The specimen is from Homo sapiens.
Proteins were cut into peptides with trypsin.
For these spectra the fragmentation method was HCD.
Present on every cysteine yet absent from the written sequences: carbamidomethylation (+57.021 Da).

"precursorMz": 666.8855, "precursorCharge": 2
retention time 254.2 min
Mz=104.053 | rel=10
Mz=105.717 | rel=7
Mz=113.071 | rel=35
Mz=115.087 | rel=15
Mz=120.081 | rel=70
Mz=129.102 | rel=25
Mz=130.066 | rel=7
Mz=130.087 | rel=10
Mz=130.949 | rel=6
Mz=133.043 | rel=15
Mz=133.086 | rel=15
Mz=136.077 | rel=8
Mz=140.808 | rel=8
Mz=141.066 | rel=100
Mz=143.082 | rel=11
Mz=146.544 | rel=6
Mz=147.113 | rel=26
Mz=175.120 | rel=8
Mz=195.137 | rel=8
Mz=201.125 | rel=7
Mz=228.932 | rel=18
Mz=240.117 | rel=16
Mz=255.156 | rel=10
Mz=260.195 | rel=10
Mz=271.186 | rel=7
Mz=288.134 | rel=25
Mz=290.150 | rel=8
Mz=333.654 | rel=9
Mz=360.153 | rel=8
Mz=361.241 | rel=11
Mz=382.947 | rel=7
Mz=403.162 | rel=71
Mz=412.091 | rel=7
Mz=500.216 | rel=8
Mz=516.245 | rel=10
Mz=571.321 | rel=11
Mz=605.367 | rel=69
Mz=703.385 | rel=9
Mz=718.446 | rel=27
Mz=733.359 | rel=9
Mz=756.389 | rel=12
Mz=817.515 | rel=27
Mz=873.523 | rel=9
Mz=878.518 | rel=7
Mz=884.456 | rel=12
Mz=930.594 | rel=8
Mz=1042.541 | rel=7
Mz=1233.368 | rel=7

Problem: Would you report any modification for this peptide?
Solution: Yes. On the peptide: carbamylation on the N-terminus.

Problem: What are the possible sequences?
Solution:
#1 [+43.0058]-PFDLVIPFTIK [very strong, 99%]

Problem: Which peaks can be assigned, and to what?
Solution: 141.066 [b(1)] | 403.162 [b(3)] | 120.081 [F immonium] | 605.367 [y(5)] | 113.071 [a(1)] | 718.446 [y(6)] | 817.515 [y(7)] | 147.113 [y(1)] | 129.102 [y(1)-H2O] | 288.134 [b(2)] | 361.241 [y(3)] | 130.087 [y(1)-NH3] | 516.245 [b(4)] | 260.195 [y(2)] | 930.594 [y(8)]

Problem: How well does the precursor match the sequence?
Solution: Theoretical m/z 666.8817; mass error +5.6 ppm.

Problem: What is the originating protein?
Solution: Filamin-A (FLNA, P21333), residues 1790 to 1800.

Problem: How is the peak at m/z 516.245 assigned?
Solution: At m/z 516.245: b(4), corresponding to the first 4 residues (PFDL), charge 1+.

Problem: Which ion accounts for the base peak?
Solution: It is b(1) at m/z 141.066: the first residue (P), charge 1+.